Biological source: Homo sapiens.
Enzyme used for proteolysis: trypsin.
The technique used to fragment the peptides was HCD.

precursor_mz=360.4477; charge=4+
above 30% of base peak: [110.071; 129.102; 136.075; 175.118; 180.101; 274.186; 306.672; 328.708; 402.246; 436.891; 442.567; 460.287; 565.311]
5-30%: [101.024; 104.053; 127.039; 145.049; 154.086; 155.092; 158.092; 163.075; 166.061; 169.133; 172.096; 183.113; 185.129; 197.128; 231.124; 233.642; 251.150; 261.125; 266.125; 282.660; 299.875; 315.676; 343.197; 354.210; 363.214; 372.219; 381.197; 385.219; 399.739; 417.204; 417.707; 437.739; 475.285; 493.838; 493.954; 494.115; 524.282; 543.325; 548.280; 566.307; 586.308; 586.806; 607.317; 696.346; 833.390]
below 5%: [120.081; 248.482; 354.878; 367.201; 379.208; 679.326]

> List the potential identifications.
IHQVKHMYQVR
Est. probability: 99%

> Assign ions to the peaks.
[(110.07, "imm H"), (136.08, "imm Y"), (442.57, "y10^3"), (402.25, "y3"), (175.12, "y1"), (565.31, "y4"), (274.19, "y2"), (251.15, "b2"), (385.22, "y3-NH3"), (696.35, "y5"), (363.21, "b6-H2O^2"), (372.22, "b6^2"), (104.05, "imm M"), (158.09, "y1-NH3"), (266.13, "internal-HQ"), (586.81, "y9-NH3^2 M+1"), (417.20, "y6^2"), (437.74, "b7^2"), (548.28, "y4-NH3"), (586.31, "y9-NH3^2"), (679.33, "y5-NH3"), (248.48, "b6^3"), (379.21, "b3")]